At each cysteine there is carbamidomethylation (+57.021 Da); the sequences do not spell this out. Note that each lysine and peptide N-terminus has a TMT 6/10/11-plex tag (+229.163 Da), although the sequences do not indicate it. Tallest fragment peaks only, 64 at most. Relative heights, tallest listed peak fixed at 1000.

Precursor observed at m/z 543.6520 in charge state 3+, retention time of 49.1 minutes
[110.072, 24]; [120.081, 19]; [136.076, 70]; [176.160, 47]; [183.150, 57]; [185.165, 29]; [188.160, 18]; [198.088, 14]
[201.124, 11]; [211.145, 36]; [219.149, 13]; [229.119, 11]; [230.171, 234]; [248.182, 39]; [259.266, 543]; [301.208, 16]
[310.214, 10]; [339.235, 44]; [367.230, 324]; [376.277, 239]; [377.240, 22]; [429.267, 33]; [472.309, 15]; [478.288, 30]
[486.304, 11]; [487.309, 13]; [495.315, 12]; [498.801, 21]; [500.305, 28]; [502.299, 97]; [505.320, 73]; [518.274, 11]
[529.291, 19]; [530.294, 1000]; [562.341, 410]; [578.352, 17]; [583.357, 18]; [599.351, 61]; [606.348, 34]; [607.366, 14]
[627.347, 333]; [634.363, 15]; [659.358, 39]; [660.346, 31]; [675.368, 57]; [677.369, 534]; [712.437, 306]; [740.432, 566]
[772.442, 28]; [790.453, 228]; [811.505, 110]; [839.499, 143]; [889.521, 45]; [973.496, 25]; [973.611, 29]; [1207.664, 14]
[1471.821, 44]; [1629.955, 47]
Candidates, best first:
1. HYPLVIN[+0.9840]GEK (confidence 99%)
Elemental formula: C70[13C]8H123N15[15N]2O20 | Cleavages seen: 9 of 9 | Source protein: 1-pyrroline-5-carboxylate dehydrogenase (rocA, P39634) | Observed mass: 1627.934 Da | Order not fixed by the main ion series: none
Interpreted peaks: 110.07 (imm. H), 136.08 (imm. Y), 183.15 (internal PL-CO), 201.12 (internal IN[+0.9840]-CO), 211.15 (internal PL), 229.12 (internal IN[+0.9840]), 230.17 (tag ion), 310.21 (internal PLV), 339.24 (a1), 367.23 (b1), 376.28 (y1), 487.31 (y2-H2O), 502.30 (a2), 505.32 (y2), 530.29 (b2), 562.34 (y3), 599.35 (a3), 627.35 (b3), 659.36 (y4-H2O), 660.35 (y4-NH3), 677.37 (y4), 712.44 (a4), 740.43 (b4), 772.44 (y5-H2O), 790.45 (y5), 811.51 (a5), 839.50 (b5), 889.52 (y6)

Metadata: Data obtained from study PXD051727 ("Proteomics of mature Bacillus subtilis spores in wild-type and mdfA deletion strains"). The sample derives from Bacillus subtilis PY79. Sample details: strain: PY79; material: mature spores; extract: high pH reversed-phase peptide fraction; fraction: 4. Digestion protease: trypsin. Spectra from Orbitrap Fusion.